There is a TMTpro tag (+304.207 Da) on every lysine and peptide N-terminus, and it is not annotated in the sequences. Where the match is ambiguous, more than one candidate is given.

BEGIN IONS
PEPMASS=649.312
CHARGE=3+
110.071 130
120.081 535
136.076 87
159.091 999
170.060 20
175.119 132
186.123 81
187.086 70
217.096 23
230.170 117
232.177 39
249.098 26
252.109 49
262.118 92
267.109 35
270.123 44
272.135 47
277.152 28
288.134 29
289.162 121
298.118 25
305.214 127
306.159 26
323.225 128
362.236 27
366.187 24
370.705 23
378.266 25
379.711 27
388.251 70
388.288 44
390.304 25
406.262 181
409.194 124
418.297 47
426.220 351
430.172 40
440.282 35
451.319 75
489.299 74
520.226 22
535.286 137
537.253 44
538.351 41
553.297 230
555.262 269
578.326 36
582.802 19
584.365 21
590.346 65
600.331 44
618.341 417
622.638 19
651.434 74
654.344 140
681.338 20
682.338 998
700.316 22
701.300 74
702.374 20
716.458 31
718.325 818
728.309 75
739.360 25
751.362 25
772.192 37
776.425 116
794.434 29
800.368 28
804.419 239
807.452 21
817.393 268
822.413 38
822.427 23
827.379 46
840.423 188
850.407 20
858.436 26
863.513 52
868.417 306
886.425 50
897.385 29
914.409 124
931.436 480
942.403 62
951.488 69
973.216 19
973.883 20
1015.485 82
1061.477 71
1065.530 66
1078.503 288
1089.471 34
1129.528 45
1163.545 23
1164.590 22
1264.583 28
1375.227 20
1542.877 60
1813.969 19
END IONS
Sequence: TM[Oxidation]EWFNVYEHNR - 0.99
Elemental formula: C81[13C]7H125N21[15N]2O25S
Theoretical neutral mass: 1944.9113 Da
Share of listed intensity explained: 78%
Bond coverage: 11 of 11
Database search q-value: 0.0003
Source protein: Myosin-binding protein C, fast-type (Mybpc2, Q5XKE0)
Position in protein: 971-982
Precursor neutral mass: 1944.914 Da
Labelled peaks: 110.071 = H immonium, 120.081 = F immonium, 136.076 = Y immonium, 159.091 = W immonium, 175.119 = y1, 249.098 = internal EH-H2O, 252.109 = internal HN, 262.118 = internal FN, 267.109 = internal EH, 272.135 = y2-NH3, 289.162 = y2, 305.214 = tag ion, 378.266 = a1, 406.262 = b1, 426.220 = y3, 430.172 = internal YEH, 489.299 = b2-CH4SO, 535.286 = b2-H2O, 537.253 = y4-H2O, 553.297 = b2, 555.262 = y4, 618.341 = b3-CH4SO, 654.344 = a3, 682.338 = b3, 700.316 = y5-H2O, 701.300 = y5-NH3, 718.325 = y5, 800.368 = y6-NH3, 804.419 = b4-CH4SO, 817.393 = y6, 840.423 = a4, 850.407 = b4-H2O, 868.417 = b4, 914.409 = y7-NH3, 931.436 = y7, 951.488 = b5-CH4SO, 1015.485 = b5, 1061.477 = y8-NH3, 1065.530 = b6-CH4SO, 1078.503 = y8, 1129.528 = b6, 1264.583 = y9

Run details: Taxonomy: Mus musculus. Sample details: strain: C57BL/6J; genotype: wild type; mixed in run: ages 6, 15, 24 and 30 months. Cleaved with trypsin. Recorded on Orbitrap Fusion Lumos.